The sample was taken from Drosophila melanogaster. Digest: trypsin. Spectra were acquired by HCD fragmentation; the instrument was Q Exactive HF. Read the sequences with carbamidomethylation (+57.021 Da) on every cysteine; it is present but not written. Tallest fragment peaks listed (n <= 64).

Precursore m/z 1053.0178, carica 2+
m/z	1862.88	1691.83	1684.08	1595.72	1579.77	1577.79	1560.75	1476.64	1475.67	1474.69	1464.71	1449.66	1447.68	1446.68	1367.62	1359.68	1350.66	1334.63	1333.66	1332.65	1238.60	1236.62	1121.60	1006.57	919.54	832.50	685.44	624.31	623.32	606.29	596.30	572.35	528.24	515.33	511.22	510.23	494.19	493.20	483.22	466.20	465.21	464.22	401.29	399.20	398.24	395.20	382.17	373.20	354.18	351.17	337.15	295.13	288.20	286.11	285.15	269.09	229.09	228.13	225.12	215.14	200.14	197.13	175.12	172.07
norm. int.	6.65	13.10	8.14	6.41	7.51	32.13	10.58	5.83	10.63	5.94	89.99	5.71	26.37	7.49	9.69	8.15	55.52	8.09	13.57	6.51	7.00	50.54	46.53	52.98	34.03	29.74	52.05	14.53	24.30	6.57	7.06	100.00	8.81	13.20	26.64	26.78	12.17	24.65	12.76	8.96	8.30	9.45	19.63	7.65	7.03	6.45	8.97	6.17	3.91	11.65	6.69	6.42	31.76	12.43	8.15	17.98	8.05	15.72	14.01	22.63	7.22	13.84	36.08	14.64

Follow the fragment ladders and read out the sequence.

Converting the precursor at m/z 1053.0178 (2+) to neutral mass gives 2104.021 Da.

The y series goes from the C-terminus, and its starting value is water plus a proton (19.018):
y1 175.12: +156.10 = R
y2 288.20: +113.08 = L/I
y3 401.29: +113.09 = L/I
y4 515.33: +114.04 = N
y5 572.35: +57.02 = G
y6 685.44: +113.09 = L/I
y7 832.50: +147.06 = F
y8 919.54: +87.04 = S
y9 1006.57: +87.03 = S
y10 1121.60: +115.03 = D
y11 1236.62: +115.02 = D
y12 1350.66: +114.04 = N
y13 1464.71: +114.05 = N
y14 1577.79: +113.08 = L/I
y15 1691.83: +114.04 = N
y17 1862.88: +171.05 = a gap consistent with G + N
Mass difference, last y ion to MH+: 242.15 = a gap consistent with K + N

From these steps alone: <gap 242.15><gap 171.05>NLNNDDSSFLGNLLR. Mass does not tell L from I, so L stands for either.

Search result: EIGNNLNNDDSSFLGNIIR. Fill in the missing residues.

EI weighs 242.127, for the gap of 242.15.
GN weighs 171.064, for the gap of 171.05.
Peptide mass: 2104.019 Da (calculated).

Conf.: 99%
Explained peaks: int GN at 172.07 | y1 at 175.12 | a2 at 215.14 | b2-18 at 225.12 | int NN at 229.09 | int IGN at 285.15 | int GNN at 286.11 | y2 at 288.20 | int IGNN at 399.20 | y3 at 401.29 | b5-18 at 510.23 | b5-17 at 511.22 | y4 at 515.33 | b5 at 528.24 | y5 at 572.35 | b6-18 at 623.32 | b6-17 at 624.31 | y6 at 685.44 | y7 at 832.50 | y8 at 919.54 | y9 at 1006.57 | y10 at 1121.60 | y11 at 1236.62 | y12-18 at 1332.65 | y12 at 1350.66 | y13-17 at 1447.68 | y13 at 1464.71 | y14-17 at 1560.75 | y14 at 1577.79 | y15 at 1691.83 | y17 at 1862.88
Likely interfering peptide: GAVIGIDLGTTNSCLAVMEGK (2+, m/z 1053.54): b3 at 228.13 | b5 at 398.24 | y4 at 464.22 | y13 at 1367.62